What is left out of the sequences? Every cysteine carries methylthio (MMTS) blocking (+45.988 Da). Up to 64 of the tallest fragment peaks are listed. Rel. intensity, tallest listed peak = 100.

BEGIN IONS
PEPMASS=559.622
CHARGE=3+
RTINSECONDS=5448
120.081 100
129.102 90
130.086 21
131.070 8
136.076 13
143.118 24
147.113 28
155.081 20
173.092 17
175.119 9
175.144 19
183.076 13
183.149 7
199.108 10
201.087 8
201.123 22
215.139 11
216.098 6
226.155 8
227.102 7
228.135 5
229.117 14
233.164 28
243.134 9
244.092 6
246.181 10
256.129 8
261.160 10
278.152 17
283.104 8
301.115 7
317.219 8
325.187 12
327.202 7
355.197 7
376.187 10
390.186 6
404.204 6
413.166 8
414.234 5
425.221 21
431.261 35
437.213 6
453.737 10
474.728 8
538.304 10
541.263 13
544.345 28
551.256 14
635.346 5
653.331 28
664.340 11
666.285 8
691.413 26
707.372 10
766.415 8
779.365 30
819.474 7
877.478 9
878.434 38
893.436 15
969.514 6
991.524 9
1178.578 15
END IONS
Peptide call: EAGIKPEADIDIFMK [99%]
Molecular formula: C75H121N17O24S
Intensity explained: 44%
Bond coverage: 9 of 14
Matched peaks: 120.081 Imm-F | 129.102 y1-H2O+ | 130.086 y1-NH3+ | 147.113 y1+ | 173.092 a2+ | 183.076 b2-H2O+ | 201.087 b2+ | 278.152 y2+ | 355.197 internal KPE | 376.187 internal DIF | 413.166 internal PEAD | 425.221 y3+ | 538.304 y4+ | 541.263 y9++ | 653.331 y5+ | 707.372 b7-H2O+ | 766.415 y6+ | 893.436 b9-H2O+ | 1178.578 y10+

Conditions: Sample source (organism): Marchantia polymorpha. Enzyme used for proteolysis: trypsin. Note that the data were acquired on Orbitrap Exploris 480 with HCD fragmentation.